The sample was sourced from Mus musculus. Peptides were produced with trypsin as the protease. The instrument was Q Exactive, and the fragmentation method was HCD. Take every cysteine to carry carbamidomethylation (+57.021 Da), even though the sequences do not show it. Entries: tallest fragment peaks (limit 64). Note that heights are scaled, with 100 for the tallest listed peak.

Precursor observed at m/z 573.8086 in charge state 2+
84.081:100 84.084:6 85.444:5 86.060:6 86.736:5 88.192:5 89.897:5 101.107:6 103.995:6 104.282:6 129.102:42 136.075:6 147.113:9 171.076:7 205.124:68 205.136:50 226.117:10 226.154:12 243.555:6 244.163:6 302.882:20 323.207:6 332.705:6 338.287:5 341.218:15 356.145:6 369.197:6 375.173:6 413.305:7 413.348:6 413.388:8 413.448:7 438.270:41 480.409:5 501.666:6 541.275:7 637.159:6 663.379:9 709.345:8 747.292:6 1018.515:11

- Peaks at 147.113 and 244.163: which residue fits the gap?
  gap=97.050; residue=proline (P); residue mass=97.053

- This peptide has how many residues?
  A total of 10 residues.

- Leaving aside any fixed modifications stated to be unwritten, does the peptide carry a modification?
  None.

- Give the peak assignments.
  {"147.113": "y1 +K", "244.163": "y2 +P", "341.218": "y3 +P", "438.270": "y4 +P", "663.379": "y6 +PQ", "1018.515": "y9 +PEE", "226.154": "b2 +KP", "709.345": "b6", "129.102": "y1-H2O", "323.207": "y3-H2O", "101.107": "a1", "356.145": "internal PEE", "84.081": "immonium K-NH3"}

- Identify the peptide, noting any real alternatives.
  KPEEPQPPPK (very high, 99%)

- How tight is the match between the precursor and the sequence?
  m/z calculated: 573.8113. Resulting error: -4.7 ppm.

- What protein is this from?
  Titin (Ttn, A2ASS6), residues 12765 to 12774.